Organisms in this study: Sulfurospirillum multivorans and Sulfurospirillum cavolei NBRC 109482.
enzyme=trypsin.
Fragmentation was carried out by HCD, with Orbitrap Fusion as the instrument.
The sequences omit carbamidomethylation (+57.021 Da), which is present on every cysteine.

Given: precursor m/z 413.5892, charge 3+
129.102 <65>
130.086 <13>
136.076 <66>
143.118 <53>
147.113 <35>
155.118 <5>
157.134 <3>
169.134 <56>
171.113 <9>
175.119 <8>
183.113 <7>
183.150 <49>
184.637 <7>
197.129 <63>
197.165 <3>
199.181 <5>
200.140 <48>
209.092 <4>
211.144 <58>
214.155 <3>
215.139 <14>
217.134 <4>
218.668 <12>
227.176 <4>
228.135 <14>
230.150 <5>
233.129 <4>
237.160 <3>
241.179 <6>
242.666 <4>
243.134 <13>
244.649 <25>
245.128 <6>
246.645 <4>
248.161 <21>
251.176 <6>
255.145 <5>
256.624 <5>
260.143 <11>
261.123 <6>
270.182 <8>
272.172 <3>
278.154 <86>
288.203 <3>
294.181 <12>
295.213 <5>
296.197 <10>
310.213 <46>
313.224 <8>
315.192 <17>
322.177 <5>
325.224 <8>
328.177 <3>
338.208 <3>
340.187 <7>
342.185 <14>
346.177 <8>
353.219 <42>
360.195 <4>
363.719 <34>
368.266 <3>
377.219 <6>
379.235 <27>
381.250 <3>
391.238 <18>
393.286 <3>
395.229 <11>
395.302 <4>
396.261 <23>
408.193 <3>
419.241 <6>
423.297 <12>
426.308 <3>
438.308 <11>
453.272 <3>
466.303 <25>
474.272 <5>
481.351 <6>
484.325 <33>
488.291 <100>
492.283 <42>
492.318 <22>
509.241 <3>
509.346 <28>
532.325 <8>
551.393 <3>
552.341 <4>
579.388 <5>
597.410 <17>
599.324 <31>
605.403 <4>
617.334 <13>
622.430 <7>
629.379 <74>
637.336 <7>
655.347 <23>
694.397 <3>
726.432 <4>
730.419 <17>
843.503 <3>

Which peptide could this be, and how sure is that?
AKPVILEPIMK
ID confidence: firm

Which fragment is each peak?
129.102 is y(1)-H2O, 130.086 is y(1)-NH3, 147.113 is y(1), 183.113 is b(2)-NH3, 200.140 is b(2), 244.649 is y(4)^2+, 260.143 is y(2)-H2O, 278.154 is y(2), 310.213 is int. PVI, 322.177 is int. LEP-H2O, 325.224 is int. KPV, 340.187 is int. LEP, 342.185 is int. PIM, 368.266 is a(4), 379.235 is b(4)-NH3, 391.238 is y(3), 396.261 is b(4), 423.297 is int. PVIL, 438.308 is int. KPVI, 453.272 is int. ILEP, 481.351 is a(5), 488.291 is y(4), 492.318 is b(5)-NH3, 509.346 is b(5), 552.341 is int. PVILE, 599.324 is y(5)-H2O, 605.403 is b(6)-NH3, 617.334 is y(5), 622.430 is b(6), 730.419 is y(6), 843.503 is y(7)

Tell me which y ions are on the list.
y1, y2, y3, y4, y5, y6 and y7.